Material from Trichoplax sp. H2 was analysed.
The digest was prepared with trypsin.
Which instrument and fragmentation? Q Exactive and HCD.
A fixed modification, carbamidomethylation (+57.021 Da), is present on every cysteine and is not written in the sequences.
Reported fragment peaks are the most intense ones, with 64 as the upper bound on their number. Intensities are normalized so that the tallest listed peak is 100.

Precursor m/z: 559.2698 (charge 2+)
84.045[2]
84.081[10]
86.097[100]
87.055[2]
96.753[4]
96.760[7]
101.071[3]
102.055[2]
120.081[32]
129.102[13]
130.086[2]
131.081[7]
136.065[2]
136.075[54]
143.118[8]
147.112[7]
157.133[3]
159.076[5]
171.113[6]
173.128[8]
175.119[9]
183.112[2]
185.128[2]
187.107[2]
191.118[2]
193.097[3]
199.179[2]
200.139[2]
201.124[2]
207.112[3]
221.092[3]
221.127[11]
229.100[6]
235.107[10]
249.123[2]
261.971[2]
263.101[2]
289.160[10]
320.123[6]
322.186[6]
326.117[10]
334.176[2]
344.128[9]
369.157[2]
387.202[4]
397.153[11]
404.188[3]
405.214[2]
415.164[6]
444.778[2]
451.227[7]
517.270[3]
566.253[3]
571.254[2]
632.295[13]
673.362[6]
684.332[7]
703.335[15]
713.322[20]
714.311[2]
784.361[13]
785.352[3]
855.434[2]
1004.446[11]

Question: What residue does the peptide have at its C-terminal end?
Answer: Arginine [R].

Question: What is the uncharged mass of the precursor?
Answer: The neutral mass is 1116.525 Da, from (m/z − 1.00728) × 2.

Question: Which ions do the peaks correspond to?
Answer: {"y1": 175.12, "y2": 322.19, "y3": 451.23, "y4": 566.25, "y5": 713.32, "y6": 784.36, "y8": 1004.45, "b2": 171.11, "b3": 334.18, "b4": 405.21, "b4-18": 387.20, "a2": 143.12, "int. GY-28": 193.10, "int. YA-28": 207.11, "int. GY": 221.09, "int. YA": 235.11, "int. FD": 263.10, "imm. E-18": 84.05, "imm. L/I": 86.10, "imm. E": 102.06, "imm. F": 120.08, "imm. Y": 136.08}

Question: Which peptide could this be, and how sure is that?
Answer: IGYAFDEFR (99%)

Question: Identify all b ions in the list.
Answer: b2, b3 and b4.